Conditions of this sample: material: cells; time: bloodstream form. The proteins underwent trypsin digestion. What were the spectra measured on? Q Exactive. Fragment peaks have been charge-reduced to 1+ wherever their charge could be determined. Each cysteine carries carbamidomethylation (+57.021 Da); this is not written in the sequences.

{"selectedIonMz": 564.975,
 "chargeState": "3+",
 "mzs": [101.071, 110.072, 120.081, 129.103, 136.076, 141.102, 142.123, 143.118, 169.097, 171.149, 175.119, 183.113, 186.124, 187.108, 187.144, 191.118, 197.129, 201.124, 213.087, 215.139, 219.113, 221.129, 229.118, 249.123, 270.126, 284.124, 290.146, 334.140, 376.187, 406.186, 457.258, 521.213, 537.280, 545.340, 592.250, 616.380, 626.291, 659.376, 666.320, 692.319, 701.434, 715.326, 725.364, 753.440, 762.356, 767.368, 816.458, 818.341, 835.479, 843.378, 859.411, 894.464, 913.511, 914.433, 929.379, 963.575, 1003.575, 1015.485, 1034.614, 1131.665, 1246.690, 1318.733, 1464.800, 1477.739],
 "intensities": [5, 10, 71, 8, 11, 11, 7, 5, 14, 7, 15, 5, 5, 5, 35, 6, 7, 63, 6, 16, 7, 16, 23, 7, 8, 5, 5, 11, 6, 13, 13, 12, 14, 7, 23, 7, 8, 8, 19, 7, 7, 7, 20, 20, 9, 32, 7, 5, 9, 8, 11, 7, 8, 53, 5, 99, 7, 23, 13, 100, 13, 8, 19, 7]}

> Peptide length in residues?
15 residues long.

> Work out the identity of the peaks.
mz,ion
110.072,imm(H)
120.081,imm(F)
129.103,y1-H2O
141.102,int(PA-CO)
169.097,int(PA)
191.118,int(FA-CO)
201.124,a2
213.087,int(DP)
219.113,int(FA)
229.118,b2
284.124,int(ADP)
334.140,int(FAD)
376.187,b3
616.380,y5
753.440,y6
963.575,y8
1034.614,y9
1131.665,y10
1246.690,y11
1464.800,y13

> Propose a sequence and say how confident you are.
{"DLFADPAPLHEAIRK": 0.98}